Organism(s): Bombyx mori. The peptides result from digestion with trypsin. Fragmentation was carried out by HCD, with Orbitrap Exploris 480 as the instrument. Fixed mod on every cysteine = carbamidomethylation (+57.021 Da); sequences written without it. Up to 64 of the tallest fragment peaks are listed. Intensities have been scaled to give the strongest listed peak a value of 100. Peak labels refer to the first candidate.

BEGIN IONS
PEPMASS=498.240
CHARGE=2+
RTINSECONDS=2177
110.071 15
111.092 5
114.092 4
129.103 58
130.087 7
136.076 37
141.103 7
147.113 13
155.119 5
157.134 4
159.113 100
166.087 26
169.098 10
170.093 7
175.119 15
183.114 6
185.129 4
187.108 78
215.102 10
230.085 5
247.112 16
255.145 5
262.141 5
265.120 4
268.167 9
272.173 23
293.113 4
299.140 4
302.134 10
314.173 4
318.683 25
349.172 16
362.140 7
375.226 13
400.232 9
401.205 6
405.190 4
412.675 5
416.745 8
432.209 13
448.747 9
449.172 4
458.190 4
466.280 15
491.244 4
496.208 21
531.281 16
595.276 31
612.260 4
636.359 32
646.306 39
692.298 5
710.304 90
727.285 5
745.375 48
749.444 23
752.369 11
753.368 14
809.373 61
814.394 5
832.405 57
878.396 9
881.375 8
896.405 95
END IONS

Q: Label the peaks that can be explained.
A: a2 at 159.113, y8 at 896.405, y6 at 710.304, b2 at 187.108, y7 at 809.373, y1-H2O at 129.103, y8-CH4SO at 832.405, y7-CH4SO at 745.375, y6-CH4SO at 646.306, y5 at 595.276, y4 at 496.208, internal VM[Oxidation] at 247.112, y5-CH4SO at 531.281, y3 at 349.172, y4-CH4SO at 432.209, y1 at 147.113, b2-H2O at 169.098, internal SVD at 302.134, internal VD at 215.102, y8-H2O at 878.396, b3-H2O at 268.167, y1-NH3 at 130.087, internal DVM[Oxidation] at 362.140, b4 at 401.205, y2 at 262.141, y6-H2O at 692.298, y7++ at 405.190, internal DVM[Oxidation]S at 449.172, internal VDV at 314.173

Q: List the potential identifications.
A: VSVDVM[Oxidation]SDK (99%)